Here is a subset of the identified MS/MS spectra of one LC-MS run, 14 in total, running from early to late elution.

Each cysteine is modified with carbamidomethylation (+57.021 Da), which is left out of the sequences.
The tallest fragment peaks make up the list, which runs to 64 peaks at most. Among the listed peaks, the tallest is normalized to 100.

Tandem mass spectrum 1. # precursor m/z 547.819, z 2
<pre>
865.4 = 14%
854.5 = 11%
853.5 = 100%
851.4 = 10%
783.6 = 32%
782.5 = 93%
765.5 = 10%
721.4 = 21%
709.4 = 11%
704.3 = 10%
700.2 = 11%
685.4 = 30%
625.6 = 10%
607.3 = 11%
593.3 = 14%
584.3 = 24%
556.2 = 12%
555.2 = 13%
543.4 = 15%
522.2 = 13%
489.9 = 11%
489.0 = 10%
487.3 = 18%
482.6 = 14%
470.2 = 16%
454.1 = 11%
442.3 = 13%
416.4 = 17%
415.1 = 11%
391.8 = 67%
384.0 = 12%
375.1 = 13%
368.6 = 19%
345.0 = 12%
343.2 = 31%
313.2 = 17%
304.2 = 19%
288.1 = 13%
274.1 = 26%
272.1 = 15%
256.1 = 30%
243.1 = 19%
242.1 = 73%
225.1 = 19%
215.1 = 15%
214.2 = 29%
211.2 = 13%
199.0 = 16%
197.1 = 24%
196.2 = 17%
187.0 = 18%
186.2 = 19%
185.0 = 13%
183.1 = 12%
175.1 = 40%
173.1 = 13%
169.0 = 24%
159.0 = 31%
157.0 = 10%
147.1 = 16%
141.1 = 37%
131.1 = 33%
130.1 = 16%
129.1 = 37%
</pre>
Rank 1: IQAPPNLVSR - 0.90
What each peak is:
175.1  y(1)
214.2  a(2)
225.1  b(2)-NH3
242.1  b(2)
313.2  b(3)
343.2  y(6)²⁺ or y(3)-H2O
391.8  y(7)²⁺
685.4  y(6)
765.5  y(7)-NH3
782.5  y(7)
783.6  y(7) isotope
853.5  y(8)
854.5  y(8) isotope

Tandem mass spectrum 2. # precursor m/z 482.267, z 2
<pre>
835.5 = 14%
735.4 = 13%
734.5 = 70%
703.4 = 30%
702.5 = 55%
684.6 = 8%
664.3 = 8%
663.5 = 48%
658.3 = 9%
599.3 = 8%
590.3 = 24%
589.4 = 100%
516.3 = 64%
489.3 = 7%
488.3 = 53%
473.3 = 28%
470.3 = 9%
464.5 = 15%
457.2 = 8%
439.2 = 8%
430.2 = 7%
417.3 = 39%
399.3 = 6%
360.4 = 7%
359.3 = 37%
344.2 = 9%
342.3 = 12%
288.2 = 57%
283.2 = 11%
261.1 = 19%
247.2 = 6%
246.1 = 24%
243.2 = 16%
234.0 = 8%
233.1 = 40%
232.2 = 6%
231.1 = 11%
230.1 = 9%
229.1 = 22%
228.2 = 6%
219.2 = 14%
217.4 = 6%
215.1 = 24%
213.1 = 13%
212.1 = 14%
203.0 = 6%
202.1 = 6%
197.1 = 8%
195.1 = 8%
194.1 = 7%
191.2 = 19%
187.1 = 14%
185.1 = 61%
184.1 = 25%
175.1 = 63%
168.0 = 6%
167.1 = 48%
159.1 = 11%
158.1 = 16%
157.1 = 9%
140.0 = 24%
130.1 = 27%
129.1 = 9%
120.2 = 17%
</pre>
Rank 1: QTAFVELR - 0.99
What each peak is:
120.2  imm. F
157.1  y(1)-H2O
158.1  y(1)-NH3
175.1  y(1)
202.1  a(2)
212.1  b(2)-H2O
230.1  b(2)
283.2  b(3)-H2O
288.2  y(2)
399.3  y(3)-H2O
417.3  y(3)
430.2  b(4)-H2O
473.3  prec-H2O²⁺
516.3  y(4)
658.3  b(6)-H2O
663.5  y(5)
664.3  y(5) isotope
734.5  y(6)
735.4  y(6) isotope
835.5  y(7)

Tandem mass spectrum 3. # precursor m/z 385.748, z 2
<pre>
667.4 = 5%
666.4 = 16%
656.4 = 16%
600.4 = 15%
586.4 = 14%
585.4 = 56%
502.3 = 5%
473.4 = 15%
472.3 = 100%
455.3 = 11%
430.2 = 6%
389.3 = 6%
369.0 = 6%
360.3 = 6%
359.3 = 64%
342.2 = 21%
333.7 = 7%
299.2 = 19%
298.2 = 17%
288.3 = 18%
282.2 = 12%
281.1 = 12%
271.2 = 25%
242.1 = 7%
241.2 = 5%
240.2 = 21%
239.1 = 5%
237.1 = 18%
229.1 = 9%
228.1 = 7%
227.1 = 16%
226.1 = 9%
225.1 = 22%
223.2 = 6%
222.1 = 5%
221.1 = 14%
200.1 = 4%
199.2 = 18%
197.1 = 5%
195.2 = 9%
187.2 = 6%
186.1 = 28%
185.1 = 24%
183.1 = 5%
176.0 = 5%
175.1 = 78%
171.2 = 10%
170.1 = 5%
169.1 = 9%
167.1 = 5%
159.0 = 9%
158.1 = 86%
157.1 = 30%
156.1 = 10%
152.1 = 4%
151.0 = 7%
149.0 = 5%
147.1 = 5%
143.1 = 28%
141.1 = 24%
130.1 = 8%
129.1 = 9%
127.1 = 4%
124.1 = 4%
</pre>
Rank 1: NALLALR - 0.99
What each peak is:
157.1  y(1)-H2O
158.1  a(2)
169.1  b(2)-NH3
175.1  y(1)
186.1  b(2)
271.2  a(3) or y(2)-NH3
282.2  b(3)-NH3
288.3  y(2)
299.2  b(3)
342.2  y(3)-NH3
359.3  y(3)
360.3  y(3) isotope
455.3  y(4)-NH3 or a(5)
472.3  y(4)
473.4  y(4) isotope
585.4  y(5)
586.4  y(5) isotope
656.4  y(6)

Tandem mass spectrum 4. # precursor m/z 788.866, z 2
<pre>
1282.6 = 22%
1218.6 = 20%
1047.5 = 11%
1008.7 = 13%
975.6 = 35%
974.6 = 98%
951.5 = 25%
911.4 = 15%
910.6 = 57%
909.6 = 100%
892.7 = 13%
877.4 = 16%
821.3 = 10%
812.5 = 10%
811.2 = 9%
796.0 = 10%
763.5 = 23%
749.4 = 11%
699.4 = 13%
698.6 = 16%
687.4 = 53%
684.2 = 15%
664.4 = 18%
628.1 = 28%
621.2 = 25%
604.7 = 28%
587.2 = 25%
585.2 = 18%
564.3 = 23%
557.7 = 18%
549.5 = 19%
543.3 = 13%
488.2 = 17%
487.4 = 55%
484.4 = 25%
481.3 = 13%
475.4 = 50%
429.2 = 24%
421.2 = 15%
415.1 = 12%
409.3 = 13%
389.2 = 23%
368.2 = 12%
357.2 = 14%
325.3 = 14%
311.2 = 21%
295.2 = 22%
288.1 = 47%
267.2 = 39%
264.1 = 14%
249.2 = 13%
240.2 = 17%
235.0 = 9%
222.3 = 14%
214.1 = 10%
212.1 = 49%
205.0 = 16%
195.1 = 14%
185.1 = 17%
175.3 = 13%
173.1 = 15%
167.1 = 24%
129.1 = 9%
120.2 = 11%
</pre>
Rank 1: FFGGGCTTQSIVM(ox)R - 0.90
What each peak is:
175.3  y(1)
267.2  a(2)
295.2  b(2)
409.3  b(4)
421.2  y(3)
621.2  y(5)
749.4  y(6)
951.5  y(8)
1282.6  y(12)

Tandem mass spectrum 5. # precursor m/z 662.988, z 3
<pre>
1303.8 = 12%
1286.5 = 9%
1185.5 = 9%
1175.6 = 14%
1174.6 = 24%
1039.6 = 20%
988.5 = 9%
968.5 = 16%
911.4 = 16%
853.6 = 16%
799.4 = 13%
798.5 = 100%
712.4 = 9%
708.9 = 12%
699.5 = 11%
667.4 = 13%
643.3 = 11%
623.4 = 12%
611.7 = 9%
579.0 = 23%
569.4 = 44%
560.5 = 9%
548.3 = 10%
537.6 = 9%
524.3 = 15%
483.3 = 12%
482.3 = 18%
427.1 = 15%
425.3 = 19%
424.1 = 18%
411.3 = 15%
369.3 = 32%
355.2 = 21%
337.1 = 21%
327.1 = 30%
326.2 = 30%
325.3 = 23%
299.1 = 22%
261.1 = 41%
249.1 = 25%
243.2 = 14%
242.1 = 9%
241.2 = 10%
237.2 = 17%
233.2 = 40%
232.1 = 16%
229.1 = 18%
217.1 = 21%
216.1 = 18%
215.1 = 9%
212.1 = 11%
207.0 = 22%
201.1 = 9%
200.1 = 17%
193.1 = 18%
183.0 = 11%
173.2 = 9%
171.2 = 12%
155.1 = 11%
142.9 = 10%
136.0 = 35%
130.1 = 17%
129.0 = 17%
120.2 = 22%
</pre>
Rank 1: FPYYLETYGFHSIHGR - 0.99
What each peak is:
120.2  imm. F
136.0  imm. Y
215.1  y(2)-NH3
217.1  a(2)
232.1  y(2)
369.3  y(3)
482.3  y(4)
537.6  y(9)²⁺
569.4  y(5)
708.9  y(12)²⁺
853.6  y(7)
1174.6  y(10)
1175.6  y(10) isotope
1303.8  y(11)

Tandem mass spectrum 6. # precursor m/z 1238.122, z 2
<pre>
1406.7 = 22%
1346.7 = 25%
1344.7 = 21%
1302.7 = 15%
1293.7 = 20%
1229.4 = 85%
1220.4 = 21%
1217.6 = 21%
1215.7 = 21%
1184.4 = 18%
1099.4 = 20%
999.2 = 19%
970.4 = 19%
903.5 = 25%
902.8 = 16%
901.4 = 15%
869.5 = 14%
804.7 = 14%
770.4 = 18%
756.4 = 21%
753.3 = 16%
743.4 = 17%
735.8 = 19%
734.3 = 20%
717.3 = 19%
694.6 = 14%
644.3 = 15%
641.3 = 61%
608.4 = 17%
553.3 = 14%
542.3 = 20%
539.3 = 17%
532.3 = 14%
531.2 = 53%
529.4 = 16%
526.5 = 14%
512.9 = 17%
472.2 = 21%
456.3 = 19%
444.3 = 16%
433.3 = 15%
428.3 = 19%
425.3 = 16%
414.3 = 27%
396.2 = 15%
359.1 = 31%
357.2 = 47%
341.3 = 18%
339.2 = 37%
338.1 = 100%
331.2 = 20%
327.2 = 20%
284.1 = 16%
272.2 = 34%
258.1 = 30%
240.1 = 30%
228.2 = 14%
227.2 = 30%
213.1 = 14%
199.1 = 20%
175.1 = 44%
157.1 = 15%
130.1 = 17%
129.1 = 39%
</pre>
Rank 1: EKVVNTVLADLGHETLDTSDYR - 0.99
What each peak is:
157.1  y(1)-H2O
175.1  y(1)
240.1  b(2)-H2O
258.1  b(2)
338.1  y(2)
357.2  b(3)
428.3  a(4)
456.3  b(4)
542.3  a(5)
553.3  b(5)-NH3
641.3  y(5)
753.3  b(7)-NH3
756.4  y(6)
770.4  b(7)
869.5  y(7)
970.4  y(8)
1099.4  y(9)
1229.4  prec-H2O²⁺
1293.7  y(11)
1406.7  y(12)

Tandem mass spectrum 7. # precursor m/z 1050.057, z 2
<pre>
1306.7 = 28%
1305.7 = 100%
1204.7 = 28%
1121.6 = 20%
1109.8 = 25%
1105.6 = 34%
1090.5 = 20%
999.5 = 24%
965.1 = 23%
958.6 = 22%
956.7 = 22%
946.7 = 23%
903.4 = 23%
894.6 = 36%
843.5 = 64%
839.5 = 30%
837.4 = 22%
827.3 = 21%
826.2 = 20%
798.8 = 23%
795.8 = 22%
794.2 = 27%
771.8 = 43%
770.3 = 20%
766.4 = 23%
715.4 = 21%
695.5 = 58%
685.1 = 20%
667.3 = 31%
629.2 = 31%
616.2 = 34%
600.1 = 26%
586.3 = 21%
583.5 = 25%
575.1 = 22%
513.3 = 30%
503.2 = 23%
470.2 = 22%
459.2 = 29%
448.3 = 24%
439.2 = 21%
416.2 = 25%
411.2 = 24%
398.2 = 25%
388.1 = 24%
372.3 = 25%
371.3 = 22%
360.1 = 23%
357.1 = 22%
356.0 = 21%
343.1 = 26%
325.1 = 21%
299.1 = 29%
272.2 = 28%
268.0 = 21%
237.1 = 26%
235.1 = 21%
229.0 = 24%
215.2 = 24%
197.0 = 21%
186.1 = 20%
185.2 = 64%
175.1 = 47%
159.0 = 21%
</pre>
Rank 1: VAAGMGAHVTVFDLNINTLR - 0.99
What each peak is:
175.1  y(1)
299.1  b(4)
371.3  y(3)-H2O
448.3  b(10)²⁺
459.2  a(6)
503.2  y(4)
616.2  y(5)
667.3  a(8)
695.5  b(8)
766.4  a(9)
771.8  y(13)²⁺
843.5  y(7)
958.6  y(8)
965.1  y(18)²⁺
1105.6  y(9)
1204.7  y(10)
1305.7  y(11)
1306.7  y(11) isotope

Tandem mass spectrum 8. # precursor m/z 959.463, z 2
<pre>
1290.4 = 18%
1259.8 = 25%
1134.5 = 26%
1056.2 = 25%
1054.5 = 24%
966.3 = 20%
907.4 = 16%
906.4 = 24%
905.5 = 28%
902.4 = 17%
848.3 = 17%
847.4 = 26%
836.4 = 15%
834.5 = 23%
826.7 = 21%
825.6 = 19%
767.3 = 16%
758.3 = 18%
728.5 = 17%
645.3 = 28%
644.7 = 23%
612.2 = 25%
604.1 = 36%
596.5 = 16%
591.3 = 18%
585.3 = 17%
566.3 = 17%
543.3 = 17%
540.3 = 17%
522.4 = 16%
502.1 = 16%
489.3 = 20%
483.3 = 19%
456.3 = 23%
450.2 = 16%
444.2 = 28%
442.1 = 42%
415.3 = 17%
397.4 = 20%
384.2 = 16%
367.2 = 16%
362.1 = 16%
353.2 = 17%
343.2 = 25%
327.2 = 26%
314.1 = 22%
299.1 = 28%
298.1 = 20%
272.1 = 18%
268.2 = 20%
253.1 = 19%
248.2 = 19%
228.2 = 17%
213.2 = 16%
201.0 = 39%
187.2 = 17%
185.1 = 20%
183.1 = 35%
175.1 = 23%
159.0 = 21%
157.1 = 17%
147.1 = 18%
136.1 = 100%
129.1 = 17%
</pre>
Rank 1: EALAAEAEDIAANSTQWK - 0.90
What each peak is:
129.1  y(1)-H2O
147.1  y(1)
159.0  imm. W
183.1  b(2)-H2O
201.0  b(2)
314.1  b(3)
367.2  b(4)-H2O
444.2  y(3)-NH3
456.3  b(5)
585.3  b(6)
767.3  b(8)-H2O or y(14)²⁺
834.5  y(7)
905.5  y(8)

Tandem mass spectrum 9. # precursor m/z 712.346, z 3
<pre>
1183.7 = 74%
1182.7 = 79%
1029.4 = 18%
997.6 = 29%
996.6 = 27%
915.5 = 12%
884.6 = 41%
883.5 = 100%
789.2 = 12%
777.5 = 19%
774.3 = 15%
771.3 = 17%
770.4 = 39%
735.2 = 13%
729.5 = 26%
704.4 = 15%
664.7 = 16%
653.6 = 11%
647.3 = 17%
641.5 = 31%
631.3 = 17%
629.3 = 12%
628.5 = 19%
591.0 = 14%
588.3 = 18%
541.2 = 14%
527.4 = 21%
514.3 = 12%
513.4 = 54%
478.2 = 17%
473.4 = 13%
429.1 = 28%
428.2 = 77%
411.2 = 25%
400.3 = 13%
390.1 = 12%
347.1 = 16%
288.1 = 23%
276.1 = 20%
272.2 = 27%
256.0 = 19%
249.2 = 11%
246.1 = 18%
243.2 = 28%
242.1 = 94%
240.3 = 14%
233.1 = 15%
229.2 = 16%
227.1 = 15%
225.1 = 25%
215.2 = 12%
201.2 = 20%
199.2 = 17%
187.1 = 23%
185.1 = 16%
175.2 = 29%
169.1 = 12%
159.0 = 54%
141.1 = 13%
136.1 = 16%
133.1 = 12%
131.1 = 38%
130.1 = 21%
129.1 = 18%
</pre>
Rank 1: ADCLEFIEQNWTDIRPK - 0.90
What each peak is:
129.1  y(1)-H2O
130.1  y(1)-NH3
169.1  b(2)-H2O
187.1  b(2)
227.1  y(2)-NH3
347.1  b(3)
400.3  y(3)
513.4  y(4)
514.3  y(4) isotope
628.5  y(5)
729.5  y(6)
774.3  y(12)²⁺
915.5  y(7)
1029.4  y(8)

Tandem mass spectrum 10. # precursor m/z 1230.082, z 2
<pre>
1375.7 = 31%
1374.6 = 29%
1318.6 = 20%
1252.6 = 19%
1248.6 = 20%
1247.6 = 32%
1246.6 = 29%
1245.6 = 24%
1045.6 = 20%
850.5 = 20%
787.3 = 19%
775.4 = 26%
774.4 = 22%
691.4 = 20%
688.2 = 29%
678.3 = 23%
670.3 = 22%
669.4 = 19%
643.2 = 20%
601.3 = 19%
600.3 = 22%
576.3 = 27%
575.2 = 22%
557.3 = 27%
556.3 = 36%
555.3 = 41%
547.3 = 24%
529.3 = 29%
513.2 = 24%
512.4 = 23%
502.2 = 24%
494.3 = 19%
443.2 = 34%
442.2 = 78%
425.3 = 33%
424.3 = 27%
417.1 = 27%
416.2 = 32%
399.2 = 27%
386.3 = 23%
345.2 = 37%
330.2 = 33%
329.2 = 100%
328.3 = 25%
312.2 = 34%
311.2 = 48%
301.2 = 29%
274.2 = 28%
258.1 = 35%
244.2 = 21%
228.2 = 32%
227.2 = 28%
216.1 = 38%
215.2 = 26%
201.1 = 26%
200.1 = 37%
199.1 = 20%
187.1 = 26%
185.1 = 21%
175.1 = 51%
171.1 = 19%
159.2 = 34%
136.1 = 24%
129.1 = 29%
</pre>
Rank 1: AWSDDIVVLTNGPDGLDDAQTEK - 0.90
What each peak is:
129.1  y(1)-H2O
159.2  imm. W
258.1  b(2)
345.2  b(3)
442.2  b(4)-H2O
547.3  a(5)
575.2  b(5)
576.3  y(5)
670.3  b(6)-H2O
688.2  b(6)
691.4  y(6)
787.3  b(7)
1245.6  y(12)

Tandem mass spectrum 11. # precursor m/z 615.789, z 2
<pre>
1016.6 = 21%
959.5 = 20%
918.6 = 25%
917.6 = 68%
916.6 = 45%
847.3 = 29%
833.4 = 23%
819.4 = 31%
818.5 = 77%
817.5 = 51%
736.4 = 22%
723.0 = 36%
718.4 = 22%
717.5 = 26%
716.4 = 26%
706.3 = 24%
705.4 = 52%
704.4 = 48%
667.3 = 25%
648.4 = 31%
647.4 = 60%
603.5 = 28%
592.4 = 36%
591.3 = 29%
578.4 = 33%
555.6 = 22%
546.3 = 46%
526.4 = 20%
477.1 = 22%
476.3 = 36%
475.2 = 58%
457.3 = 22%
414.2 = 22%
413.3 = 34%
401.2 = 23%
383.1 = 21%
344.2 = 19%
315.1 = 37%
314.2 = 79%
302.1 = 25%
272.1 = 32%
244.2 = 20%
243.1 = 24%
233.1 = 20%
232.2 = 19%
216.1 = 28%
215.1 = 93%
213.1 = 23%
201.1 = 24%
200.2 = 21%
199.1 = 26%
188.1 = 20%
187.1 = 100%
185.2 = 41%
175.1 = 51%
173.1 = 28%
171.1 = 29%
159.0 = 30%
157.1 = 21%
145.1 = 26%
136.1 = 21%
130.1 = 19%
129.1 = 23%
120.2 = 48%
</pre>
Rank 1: ISNSAGADQDPR - 0.90
What each peak is:
157.1  y(1)-H2O
173.1  a(2)
175.1  y(1)
201.1  b(2)
272.1  y(2)
716.4  b(8)
916.6  y(9)
959.5  b(10)

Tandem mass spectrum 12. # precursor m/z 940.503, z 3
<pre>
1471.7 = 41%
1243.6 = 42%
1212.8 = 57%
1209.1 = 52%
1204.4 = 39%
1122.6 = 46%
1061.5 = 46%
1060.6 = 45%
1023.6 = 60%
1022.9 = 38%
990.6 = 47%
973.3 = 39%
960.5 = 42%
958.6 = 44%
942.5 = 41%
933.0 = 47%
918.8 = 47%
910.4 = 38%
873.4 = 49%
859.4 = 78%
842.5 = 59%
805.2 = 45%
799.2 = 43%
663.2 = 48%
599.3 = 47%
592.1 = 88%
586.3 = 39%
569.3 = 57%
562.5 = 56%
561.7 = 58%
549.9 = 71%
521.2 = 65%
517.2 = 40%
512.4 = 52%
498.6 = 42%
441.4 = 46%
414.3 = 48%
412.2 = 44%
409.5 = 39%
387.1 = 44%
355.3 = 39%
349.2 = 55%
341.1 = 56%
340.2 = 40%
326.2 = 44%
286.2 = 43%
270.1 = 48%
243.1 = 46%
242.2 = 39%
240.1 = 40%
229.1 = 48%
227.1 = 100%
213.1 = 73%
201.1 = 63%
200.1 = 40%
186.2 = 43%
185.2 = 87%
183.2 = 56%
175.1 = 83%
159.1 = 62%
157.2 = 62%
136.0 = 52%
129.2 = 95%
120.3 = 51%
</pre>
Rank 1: LQQAVAGGANLIVLPELATTGYTFESR - 0.90
What each peak is:
120.3  imm. F
136.0  imm. Y
157.2  y(1)-H2O
175.1  y(1)
242.2  b(2)
441.4  b(4)
842.5  y(15)²⁺
859.4  y(7)
910.4  b(10)
960.5  y(8)
1023.6  b(11)
1061.5  y(9)
1471.7  y(13)

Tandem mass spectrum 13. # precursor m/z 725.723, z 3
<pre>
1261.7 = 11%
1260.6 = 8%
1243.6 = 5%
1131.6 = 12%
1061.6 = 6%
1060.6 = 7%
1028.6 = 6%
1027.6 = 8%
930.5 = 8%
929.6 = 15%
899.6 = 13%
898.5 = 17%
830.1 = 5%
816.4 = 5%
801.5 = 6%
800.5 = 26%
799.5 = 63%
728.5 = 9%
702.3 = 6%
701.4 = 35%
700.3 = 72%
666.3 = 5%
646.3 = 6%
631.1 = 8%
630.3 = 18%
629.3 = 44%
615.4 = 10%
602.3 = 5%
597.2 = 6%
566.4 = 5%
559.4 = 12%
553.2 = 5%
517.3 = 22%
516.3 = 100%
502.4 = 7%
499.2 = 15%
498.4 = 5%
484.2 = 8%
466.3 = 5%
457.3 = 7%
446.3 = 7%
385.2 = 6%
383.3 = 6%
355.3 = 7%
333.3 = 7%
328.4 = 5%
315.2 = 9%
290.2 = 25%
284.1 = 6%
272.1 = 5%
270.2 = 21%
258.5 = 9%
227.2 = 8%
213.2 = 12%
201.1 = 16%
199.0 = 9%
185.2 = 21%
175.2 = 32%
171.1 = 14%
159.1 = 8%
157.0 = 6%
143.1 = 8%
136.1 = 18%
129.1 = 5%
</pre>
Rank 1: AELFDGTDTVVLVWLGQRR - 0.90
What each peak is:
159.1  imm. W
175.2  y(1)
201.1  b(2)
315.2  y(5)²⁺
498.4  y(4)-H2O
499.2  y(4)-NH3
516.3  y(4)
517.3  y(4) isotope
629.3  y(5)
630.3  y(5) isotope
1027.6  y(8)
1028.6  y(8) isotope
1243.6  b(12)-H2O
1261.7  b(12)

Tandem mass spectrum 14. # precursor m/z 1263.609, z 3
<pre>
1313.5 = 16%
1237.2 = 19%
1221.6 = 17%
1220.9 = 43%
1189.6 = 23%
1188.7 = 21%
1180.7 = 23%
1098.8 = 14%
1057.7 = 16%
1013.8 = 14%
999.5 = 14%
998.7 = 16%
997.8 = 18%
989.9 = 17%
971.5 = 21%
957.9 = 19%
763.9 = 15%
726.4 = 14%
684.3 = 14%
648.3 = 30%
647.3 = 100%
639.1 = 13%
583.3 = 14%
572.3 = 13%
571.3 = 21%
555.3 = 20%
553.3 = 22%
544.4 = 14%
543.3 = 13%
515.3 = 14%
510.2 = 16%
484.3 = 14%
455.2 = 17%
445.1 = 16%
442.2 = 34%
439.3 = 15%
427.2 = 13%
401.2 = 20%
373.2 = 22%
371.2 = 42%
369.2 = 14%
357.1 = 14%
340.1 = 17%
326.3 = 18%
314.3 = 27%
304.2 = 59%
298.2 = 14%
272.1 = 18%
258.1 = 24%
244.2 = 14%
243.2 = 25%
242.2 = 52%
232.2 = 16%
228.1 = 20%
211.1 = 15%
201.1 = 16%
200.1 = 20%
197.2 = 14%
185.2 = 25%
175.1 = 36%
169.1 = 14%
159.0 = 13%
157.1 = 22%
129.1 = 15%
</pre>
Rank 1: ALGAELEPIEFSWTSSDIQLYHLGLGAGADPMDER - 0.90
What each peak is:
159.0  imm. W
175.1  y(1)
185.2  b(2)
242.2  b(3)
304.2  y(2)
401.2  y(3)-H2O
442.2  b(5)
555.3  b(6)
647.3  y(5)
648.3  y(5) isotope
684.3  b(7)
1188.7  y(12)

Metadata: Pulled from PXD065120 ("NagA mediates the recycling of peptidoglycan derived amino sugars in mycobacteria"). The sample is from Mycolicibacterium smegmatis. Sample conditions: material: whole cells; medium: Middlebrook 7H9; time: mid-exponential phase (OD600 0.8); genotype: nagA deletion mutant. Protease: trypsin. The measurements were made on Orbitrap Fusion. Low-resolution MS/MS; allow 0.5 m/z on fragment masses.